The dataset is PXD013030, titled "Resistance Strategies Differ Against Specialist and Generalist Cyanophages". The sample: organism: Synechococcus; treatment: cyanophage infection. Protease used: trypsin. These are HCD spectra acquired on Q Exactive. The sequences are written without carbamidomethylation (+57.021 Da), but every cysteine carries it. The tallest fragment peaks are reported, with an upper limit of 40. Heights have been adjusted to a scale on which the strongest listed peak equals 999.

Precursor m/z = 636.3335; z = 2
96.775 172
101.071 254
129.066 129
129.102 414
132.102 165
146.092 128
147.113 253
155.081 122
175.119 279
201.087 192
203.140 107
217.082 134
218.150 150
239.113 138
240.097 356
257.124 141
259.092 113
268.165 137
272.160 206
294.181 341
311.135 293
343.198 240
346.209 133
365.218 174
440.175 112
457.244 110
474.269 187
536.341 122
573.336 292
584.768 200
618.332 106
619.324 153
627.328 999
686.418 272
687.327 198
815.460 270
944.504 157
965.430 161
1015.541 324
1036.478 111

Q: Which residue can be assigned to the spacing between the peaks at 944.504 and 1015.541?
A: The difference is 71.037, which corresponds to alanine (A), residue mass 71.037.

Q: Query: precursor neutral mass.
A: 1270.652 Da. Working: subtract the proton mass 1.00728 from the m/z, then multiply by 2.

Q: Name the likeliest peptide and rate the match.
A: QQAEEIVQQAK
Match confidence: 99%

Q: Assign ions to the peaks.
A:
101.071 → a1
129.102 → y1-H2O
147.113 → y1
201.087 → int(AE)
218.150 → y2
239.113 → b2-H2O
240.097 → b2-NH3
257.124 → b2
259.092 → int(EE)
311.135 → b3-NH3
346.209 → y3
440.175 → b4-NH3
457.244 → y4-NH3
474.269 → y4
573.336 → y5
627.328 → parent-H2O(2+)
686.418 → y6
815.460 → y7
944.504 → y8
1015.541 → y9

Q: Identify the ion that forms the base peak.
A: The peak at m/z 627.328 comes from parent-H2O(2+), that is, the whole peptide after loss of water.

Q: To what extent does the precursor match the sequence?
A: The computed m/z is 636.3331; the error is therefore +0.6 ppm.

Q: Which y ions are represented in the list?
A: y1, y2, y3, y4, y5, y6, y7, y8 and y9.